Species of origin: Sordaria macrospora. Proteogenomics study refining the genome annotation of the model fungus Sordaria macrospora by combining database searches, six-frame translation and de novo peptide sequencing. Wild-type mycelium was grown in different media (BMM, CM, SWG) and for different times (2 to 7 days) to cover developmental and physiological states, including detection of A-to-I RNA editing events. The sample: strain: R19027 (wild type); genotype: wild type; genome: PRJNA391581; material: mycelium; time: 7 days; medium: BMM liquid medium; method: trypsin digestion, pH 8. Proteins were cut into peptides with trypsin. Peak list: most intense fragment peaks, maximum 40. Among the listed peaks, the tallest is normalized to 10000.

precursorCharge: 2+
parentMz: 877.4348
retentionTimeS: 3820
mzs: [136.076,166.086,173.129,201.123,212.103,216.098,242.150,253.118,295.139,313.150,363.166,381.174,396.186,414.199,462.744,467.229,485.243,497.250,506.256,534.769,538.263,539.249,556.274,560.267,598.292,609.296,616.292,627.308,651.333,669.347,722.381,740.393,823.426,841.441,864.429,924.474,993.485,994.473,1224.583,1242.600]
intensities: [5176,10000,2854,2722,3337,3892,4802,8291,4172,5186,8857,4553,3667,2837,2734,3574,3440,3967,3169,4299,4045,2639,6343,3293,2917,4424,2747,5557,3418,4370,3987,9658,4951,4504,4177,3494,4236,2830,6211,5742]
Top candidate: APNTTAALTTSGSSLQSF
Conf.: fairly high
Precursor mass error: +1.2 ppm
Bond coverage: 7 of 17
Protein match: UBA domain-containing protein (SMACR_07551, A0A8S8ZZB0)
Location: 931-948
Neutral mass: 1752.855 Da
Residues the ladder does not order: A1-A6, T10-L15
Annotated peaks: 166.086 y1 +F; 253.118 y2 +S; 381.174 y3 +Q; 556.274 b6; 627.308 b7 +A; 740.393 b8 +L; 841.441 b9 +T; 363.166 y3-H2O; 467.229 b5-H2O; 538.263 b6-H2O; 539.249 b6-NH3; 609.296 b7-H2O; 722.381 b8-H2O; 823.426 b9-H2O; 924.474 b10-H2O; 1242.600 b14-H2O; 173.129 int. SL-CO; 201.123 int. SL; 212.103 int. PN; 216.098 int. NT; 242.150 int. LQ; 295.139 int. PNT-H2O; 313.150 int. PNT; 414.199 int. PNTT